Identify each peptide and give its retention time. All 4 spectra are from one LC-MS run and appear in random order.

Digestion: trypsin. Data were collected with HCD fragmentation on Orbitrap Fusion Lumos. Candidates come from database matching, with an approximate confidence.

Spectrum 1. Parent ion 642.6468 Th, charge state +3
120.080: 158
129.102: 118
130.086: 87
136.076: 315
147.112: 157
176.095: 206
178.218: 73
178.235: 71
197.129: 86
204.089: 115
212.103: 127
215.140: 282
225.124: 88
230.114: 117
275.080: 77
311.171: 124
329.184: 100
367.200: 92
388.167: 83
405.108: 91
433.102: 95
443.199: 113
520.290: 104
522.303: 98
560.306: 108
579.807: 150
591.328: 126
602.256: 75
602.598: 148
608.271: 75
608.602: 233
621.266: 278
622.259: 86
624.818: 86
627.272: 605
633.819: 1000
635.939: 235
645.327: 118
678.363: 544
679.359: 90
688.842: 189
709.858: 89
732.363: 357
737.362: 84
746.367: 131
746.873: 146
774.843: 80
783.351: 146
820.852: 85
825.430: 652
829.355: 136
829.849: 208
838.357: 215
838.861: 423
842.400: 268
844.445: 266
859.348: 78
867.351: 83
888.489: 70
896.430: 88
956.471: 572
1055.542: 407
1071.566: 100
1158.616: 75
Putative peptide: ELGYSSMSNIGQHFISR, near certain
Marked peaks:
522.303  y(4)
844.445  y(7)
1071.566  y(9)
1158.616  y(10)
579.807  y(10)++
645.327  y(11)++
688.842  y(12)++
732.363  y(13)++
842.400  y(15)++
225.124  b(2)-H2O
215.140  a(2)
120.080  imm F
136.076  imm Y
Recorded at 69.5 min

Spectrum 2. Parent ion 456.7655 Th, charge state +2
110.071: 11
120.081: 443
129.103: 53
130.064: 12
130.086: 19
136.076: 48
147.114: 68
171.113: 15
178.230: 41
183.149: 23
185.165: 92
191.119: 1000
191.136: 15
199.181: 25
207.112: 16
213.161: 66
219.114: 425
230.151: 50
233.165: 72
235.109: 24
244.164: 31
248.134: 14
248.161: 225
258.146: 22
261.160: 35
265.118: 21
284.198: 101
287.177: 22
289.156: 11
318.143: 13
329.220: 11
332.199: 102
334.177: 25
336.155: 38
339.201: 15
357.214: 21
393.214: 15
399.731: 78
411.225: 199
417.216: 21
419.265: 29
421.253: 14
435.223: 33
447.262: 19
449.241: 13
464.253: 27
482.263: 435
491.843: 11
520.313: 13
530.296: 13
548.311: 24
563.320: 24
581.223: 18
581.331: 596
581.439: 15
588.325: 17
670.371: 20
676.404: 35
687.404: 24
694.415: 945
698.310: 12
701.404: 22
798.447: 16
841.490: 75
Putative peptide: AFLVAYTK, near certain
Marked peaks:
147.114  y(1)
248.161  y(2)
411.225  y(3)
482.263  y(4)
581.331  y(5)
694.415  y(6)
841.490  y(7)
219.114  b(2)
332.199  b(3)
129.103  y(1)-H2O
130.086  y(1)-NH3
230.151  y(2)-H2O
393.214  y(3)-H2O
464.253  y(4)-H2O
563.320  y(5)-H2O
676.404  y(6)-H2O
339.201  y(6)-NH3++
191.119  a(2)
171.113  internal VA
185.165  internal LV-CO
207.112  internal AY-CO
213.161  internal LV
233.165  internal FL-CO
235.109  internal AY
261.160  internal FL
265.118  internal YT
284.198  internal LVA
318.143  internal AYT-H2O
334.177  internal VAY
336.155  internal AYT
435.223  internal VAYT
447.262  internal LVAY
120.081  imm F
136.076  imm Y
Recorded at 55.8 min

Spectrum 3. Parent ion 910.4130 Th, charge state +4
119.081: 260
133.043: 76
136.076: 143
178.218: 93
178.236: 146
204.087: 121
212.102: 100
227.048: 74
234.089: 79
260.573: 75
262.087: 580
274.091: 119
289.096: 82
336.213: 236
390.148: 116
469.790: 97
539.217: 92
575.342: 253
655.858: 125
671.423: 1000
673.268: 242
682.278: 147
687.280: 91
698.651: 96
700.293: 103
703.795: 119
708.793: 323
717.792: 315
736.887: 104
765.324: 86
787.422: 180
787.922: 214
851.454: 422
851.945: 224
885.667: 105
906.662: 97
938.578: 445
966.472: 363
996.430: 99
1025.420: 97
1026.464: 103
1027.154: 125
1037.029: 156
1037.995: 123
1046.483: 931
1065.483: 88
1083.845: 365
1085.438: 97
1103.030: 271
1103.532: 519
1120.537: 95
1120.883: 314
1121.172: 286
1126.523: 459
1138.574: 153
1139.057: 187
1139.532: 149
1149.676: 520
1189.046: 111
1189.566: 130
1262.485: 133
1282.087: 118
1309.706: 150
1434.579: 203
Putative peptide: TC[Carbamidomethyl]QGN[Deamidated]GRWDGETAIC[Carbamidomethyl]DDGATYC[Carbamidomethyl]PNPGIPLGTRK, very likely
Marked peaks:
671.423  y(6)
336.213  y(6)++
938.578  y(9)
469.790  y(9)++
1149.676  y(11)
575.342  y(11)++
1309.706  y(12)
736.887  y(13)++
787.422  y(14)++
851.454  y(16)++
966.472  y(18)++
1046.483  y(19)++
1103.030  y(20)++
1189.046  y(22)++
1282.087  y(24)++
1026.464  y(28)+++
1083.845  y(30)+++
1126.523  y(31)+++
262.087  b(2)
390.148  b(3)
1262.485  b(11)
682.278  b(12)++
1434.579  b(13)
717.792  b(13)++
673.268  b(12)-H2O++
708.793  b(13)-H2O++
765.324  b(14)-H2O++
234.089  a(2)
212.102  internal PN
289.096  internal C[Carbamidomethyl]Q
133.043  imm C(cam)
136.076  imm Y
787.922  y(14)++ isotope
1103.532  y(20)++ isotope
Recorded at 63.6 min

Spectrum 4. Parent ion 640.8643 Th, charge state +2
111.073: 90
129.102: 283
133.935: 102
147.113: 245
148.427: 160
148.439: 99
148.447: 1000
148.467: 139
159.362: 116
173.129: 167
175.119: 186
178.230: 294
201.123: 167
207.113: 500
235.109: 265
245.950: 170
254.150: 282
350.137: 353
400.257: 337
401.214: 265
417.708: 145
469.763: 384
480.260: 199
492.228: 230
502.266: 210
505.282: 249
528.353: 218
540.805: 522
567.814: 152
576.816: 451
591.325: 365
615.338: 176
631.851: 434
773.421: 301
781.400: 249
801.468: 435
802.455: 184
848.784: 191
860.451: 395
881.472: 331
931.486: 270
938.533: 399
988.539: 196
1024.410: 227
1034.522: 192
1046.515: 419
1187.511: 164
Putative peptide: VTAAHC[Carbamidomethyl]IKPGVK, near certain
Marked peaks:
147.113  y(1)
400.257  y(4)
528.353  y(5)
801.468  y(7)
938.533  y(8)
469.763  y(8)++
505.282  y(9)++
540.805  y(10)++
591.325  y(11)++
201.123  b(2)
480.260  b(5)
881.472  b(8)
567.814  b(11)++
129.102  y(1)-H2O
254.150  b(3)-H2O
173.129  a(2)
631.851  prec-H2O++
Recorded at 45.3 min